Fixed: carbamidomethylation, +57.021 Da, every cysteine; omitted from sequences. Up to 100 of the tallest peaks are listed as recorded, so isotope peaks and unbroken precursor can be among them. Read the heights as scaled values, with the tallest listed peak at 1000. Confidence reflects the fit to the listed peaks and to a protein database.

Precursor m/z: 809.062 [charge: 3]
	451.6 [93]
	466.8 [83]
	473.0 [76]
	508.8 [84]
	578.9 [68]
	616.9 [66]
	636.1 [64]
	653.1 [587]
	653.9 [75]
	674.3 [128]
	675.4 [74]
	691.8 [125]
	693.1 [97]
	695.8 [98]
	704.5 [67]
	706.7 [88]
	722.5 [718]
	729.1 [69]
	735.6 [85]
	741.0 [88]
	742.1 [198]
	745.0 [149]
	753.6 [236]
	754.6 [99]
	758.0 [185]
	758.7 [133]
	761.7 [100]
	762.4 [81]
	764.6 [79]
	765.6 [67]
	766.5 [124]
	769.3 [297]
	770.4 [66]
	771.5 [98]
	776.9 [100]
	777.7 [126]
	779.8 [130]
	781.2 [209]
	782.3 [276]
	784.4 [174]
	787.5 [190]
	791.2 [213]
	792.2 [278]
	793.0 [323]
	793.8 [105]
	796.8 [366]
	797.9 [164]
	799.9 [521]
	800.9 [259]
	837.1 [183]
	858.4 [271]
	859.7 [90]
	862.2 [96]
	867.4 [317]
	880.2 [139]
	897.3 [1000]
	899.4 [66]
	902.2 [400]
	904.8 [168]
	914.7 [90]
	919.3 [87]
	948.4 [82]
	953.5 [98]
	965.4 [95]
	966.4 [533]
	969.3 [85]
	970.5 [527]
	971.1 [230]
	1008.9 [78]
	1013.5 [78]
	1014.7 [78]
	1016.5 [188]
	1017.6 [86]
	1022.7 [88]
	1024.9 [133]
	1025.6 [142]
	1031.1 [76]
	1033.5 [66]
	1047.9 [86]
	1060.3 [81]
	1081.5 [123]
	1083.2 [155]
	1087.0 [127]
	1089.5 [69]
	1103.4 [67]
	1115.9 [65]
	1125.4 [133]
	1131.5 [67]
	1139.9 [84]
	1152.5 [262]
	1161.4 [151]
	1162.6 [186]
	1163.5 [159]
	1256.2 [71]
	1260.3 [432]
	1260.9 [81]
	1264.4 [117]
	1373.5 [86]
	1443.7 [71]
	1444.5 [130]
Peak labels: [(674.3, "b7-H2O"), (675.4, "b7-H2O+i"), (762.4, "b15²⁺"), (787.5, "y7-H2O or b8-H2O"), (867.4, "y16²⁺"), (969.3, "b19²⁺"), (1016.5, "y9"), (1017.6, "y9+i"), (1033.5, "b11")]
Candidate: SM(+15.99)GVSTIINGGQTM(+15.99)NPSTEDILK - 0.90
PTMs: oxidation on M2 and oxidation on M14 | Calculated monoisotopic mass: 2424.1512 Da | Bonds covered: 5 of 22 | From protein: DhaL domain-containing protein (C8U37_12628, A0A2T5IAE7) | Residues: 358-380 | Organism: Trichococcus patagoniensis | Observed mass: 2424.164 Da

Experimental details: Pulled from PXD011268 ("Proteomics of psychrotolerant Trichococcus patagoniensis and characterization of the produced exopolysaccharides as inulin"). The sample is from Trichococcus patagoniensis. Recorded for this sample: strain: DSM 18806T; material: cells; treatment: growth at 30 °C; extract: French press lysate, in-gel tryptic digest; fraction: gel slice a. Proteins were cut into peptides with trypsin. Recorded with CID fragmentation (instrument: LTQ Orbitrap). Low-resolution MS/MS; allow 0.5 m/z on fragment masses.